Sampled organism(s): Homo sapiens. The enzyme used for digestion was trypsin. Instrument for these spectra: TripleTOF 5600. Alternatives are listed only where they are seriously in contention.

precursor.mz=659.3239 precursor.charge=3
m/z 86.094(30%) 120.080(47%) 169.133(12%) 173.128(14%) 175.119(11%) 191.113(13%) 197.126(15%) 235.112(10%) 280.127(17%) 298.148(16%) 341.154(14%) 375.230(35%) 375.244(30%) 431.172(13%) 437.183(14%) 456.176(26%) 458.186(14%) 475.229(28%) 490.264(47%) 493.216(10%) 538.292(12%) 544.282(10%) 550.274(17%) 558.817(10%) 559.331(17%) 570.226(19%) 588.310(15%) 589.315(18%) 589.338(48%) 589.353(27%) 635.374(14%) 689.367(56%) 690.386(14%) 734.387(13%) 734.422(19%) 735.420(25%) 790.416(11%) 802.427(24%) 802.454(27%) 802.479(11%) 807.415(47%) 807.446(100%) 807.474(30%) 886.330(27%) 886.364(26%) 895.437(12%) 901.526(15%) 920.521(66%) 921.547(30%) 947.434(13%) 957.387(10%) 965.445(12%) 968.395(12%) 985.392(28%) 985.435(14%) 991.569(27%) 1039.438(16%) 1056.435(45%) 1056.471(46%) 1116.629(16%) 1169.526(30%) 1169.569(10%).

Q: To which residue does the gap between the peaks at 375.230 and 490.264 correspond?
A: A difference of 115.034 is observed; it matches aspartate (D), residue mass 115.027.

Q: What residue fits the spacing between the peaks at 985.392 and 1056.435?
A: It works out to 71.043, which fits alanine (A) (residue mass 71.037).

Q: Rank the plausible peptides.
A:
1) VGC[Carbamidomethyl]NPNEDVAIFAVDSLR | confident, 99%

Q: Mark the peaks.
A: imm. L/I 86.094, imm. F 120.080, y1 175.119, y3 375.230, b4 431.172, internal PNED 456.176, internal NEDV 458.186, y4 490.264, y5 589.338, y7-NH3 790.416, y7 807.446, b8 886.330, y8 920.521, b9-NH3 968.395, b9 985.392, y9 991.569, b10 1056.435, b11 1169.526

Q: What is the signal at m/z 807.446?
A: Ion: y7. m/z: 807.446. Corresponds to the last 7 residues (FAVDSLR), charge 1+.

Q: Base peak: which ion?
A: Ion y7 is the peak at m/z 807.446: the last 7 residues (FAVDSLR), charge 1+.

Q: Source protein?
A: Brefeldin A-inhibited guanine nucleotide-exchange protein 1 (ARFGEF1, Q9Y6D6), residues 1198 to 1215; number of other genes with the same peptide: 1.